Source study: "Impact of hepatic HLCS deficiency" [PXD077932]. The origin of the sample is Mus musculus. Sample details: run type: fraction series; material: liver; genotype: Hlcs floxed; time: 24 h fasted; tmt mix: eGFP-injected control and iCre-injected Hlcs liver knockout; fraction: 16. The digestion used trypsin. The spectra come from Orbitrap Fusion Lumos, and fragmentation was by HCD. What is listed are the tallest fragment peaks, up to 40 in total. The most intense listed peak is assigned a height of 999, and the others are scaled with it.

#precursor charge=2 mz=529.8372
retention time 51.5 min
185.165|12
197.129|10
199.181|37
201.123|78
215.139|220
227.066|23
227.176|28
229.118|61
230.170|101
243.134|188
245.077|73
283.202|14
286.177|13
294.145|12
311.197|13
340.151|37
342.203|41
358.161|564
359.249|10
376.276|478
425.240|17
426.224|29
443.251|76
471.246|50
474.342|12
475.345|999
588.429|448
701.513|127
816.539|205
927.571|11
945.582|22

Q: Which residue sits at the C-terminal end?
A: Lysine (K)

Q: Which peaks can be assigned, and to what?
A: y(1) +K(+229.16) 376.276, y(2) +V 475.345, y(3) +I 588.429, y(4) +L 701.513, y(5) +D 816.539, y(6) +E 945.582, b(2) +LE 243.134, b(3) +D 358.161, b(4) +L 471.246, y(1)-NH3 359.249, y(6)-H2O 927.571, b(3)-H2O 340.151, a(2) 215.139, a(4) 443.251, internal LI-CO 199.181, internal DL-CO 201.123, internal ED-H2O 227.066, internal LI 227.176, internal DL 229.118, internal ED 245.077, internal DLI 342.203, whole tag 230.170

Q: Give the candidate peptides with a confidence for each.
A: LEDLIVK(+229.16)
How sure: 0.99

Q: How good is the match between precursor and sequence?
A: The calculated m/z equals 529.8366; accordingly, the error equals +1.2 ppm.

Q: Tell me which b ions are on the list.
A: b2, b3 and b4.

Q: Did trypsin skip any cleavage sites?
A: The peptide contains none.